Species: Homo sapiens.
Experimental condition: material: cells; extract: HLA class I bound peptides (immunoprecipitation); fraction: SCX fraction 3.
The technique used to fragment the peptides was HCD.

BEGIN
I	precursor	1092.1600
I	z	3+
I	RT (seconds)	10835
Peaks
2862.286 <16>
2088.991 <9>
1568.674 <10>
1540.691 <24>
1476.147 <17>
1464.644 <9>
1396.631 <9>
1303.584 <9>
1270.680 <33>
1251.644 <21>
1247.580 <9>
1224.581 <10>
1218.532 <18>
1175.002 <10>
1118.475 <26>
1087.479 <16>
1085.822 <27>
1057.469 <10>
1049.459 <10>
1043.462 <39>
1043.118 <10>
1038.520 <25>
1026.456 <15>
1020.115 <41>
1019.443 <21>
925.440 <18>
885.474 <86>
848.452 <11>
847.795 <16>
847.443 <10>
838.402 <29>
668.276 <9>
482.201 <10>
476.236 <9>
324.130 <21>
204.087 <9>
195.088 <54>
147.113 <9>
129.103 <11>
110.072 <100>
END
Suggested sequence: HGESAWNLENRFSGWYDADLSPAGHEEAK isolated at M+1
Conf.: 90%
Calculated mass: 3272.4548 Da | Bond coverage: 11 of 28 | Protein: Phosphoglycerate mutase 1 (PGAM1, P18669) | Protein positions: 11-39 | Protein's organism: Homo sapiens | Residues the ladder does not order: S4-A5, N7-D17, A18-D19, P22-H25, E26-A28
Fragment ions: 110.072 = imm. H, 195.088 = b2, 838.402 = y8, 1085.822 = prec-H2O³⁺, 1118.475 = b19²⁺, 1038.520 = y10, 324.130 = b3, 925.440 = y9, 1218.532 = b21²⁺, 129.103 = y1-H2O, 1175.002 = b20²⁺, 1224.581 = y12, 1568.674 = y28²⁺, 482.201 = b5, 147.113 = y1, 1396.631 = y24²⁺, 1303.584 = y23²⁺, 476.236 = y4, 668.276 = b6